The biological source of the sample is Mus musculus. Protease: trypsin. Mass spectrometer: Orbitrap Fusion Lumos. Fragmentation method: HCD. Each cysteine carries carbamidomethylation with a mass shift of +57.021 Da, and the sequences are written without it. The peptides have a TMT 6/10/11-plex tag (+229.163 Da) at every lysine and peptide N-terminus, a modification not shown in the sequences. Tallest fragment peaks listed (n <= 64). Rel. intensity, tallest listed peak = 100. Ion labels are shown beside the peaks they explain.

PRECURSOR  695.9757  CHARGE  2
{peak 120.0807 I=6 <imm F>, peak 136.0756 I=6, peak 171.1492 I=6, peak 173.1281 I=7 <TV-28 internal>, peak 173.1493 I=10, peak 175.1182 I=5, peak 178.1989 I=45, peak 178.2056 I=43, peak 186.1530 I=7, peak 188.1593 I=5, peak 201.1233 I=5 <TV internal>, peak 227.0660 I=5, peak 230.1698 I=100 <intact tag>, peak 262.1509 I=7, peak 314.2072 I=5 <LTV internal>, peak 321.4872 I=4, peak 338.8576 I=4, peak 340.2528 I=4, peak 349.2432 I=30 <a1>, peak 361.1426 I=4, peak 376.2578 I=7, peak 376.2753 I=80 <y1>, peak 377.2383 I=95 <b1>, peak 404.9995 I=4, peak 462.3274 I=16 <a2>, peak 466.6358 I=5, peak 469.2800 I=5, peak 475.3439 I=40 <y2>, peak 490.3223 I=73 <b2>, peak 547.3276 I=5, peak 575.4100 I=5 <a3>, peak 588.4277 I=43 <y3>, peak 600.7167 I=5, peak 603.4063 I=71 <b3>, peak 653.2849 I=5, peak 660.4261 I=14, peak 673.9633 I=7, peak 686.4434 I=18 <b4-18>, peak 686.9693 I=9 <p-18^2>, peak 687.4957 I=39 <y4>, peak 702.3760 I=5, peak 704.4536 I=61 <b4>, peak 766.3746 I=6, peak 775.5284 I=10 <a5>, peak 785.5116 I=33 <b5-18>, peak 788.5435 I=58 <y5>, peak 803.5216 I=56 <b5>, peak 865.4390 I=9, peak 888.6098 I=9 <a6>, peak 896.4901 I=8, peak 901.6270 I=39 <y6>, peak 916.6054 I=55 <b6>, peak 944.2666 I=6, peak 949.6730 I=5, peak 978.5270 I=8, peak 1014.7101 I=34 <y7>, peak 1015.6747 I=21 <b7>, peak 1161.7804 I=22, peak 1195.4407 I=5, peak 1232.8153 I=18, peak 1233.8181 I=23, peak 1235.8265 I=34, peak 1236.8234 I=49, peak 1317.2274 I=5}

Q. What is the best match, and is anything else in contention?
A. FLLTVLVK (99%)

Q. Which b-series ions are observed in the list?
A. b1, b2, b3, b4, b5, b6 and b7.

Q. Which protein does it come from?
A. Coxsackievirus and adenovirus receptor homolog (Cxadr, P97792), residues 133 to 140.

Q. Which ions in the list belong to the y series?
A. y1, y2, y3, y4, y5, y6 and y7.